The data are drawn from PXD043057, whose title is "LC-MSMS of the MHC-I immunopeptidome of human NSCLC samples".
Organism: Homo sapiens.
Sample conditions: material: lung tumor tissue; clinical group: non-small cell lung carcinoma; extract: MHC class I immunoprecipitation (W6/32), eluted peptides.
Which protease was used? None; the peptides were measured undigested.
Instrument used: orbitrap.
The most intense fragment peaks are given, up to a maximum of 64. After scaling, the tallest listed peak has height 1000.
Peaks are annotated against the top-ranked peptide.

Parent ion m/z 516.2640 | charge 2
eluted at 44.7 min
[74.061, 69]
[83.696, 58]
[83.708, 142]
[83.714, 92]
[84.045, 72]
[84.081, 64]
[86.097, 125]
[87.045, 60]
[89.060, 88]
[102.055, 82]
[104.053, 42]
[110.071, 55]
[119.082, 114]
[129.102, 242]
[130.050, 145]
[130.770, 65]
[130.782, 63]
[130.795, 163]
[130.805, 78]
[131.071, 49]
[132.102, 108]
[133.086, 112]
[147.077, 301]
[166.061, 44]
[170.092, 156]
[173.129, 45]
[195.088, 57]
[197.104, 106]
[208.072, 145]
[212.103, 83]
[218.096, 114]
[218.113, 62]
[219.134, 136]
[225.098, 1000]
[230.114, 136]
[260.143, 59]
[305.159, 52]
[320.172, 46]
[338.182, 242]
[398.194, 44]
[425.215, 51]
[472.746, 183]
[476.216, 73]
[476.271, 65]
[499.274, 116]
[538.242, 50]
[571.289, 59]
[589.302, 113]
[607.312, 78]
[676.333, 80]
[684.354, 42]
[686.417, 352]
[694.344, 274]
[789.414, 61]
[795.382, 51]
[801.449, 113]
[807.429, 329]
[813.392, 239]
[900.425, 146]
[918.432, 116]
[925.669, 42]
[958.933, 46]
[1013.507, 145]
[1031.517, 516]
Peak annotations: 132.102 -> y1; 219.134 -> y2; 476.271 -> y4; 607.312 -> y5; 694.344 -> y6; 807.429 -> y7; 472.746 -> y8++; 225.098 -> b2; 338.182 -> b3; 425.215 -> b4; 684.354 -> b6; 813.392 -> b7; 900.425 -> b8; 589.302 -> y5-H2O; 676.333 -> y6-H2O; 789.414 -> y7-H2O; 320.172 -> b3-H2O; 538.242 -> b5-H2O; 795.382 -> b7-H2O; 398.194 -> b7-H2O++; 197.104 -> a2; 1031.517 -> p; 260.143 -> int MK; 476.216 -> int SMKE; 84.045 -> immonium E-H2O; 84.081 -> immonium K-NH3; 86.097 -> immonium L/I; 102.055 -> immonium E; 104.053 -> immonium M; 110.071 -> immonium H
Possible peptides:
1. SHLSMKESL, very high, 99%
Elemental formula: C43H74N12O15S
Calculated mass: 1030.5117 Da
Precursor error: +1.7 ppm
Explained intensity: 55%
Bond coverage: 8 of 8
Protein match: Keratin, type I cytoskeletal 20 (KRT20, P35900)
Position in protein: 302-310
Organism: Homo sapiens
Neutral mass: 1030.513 Da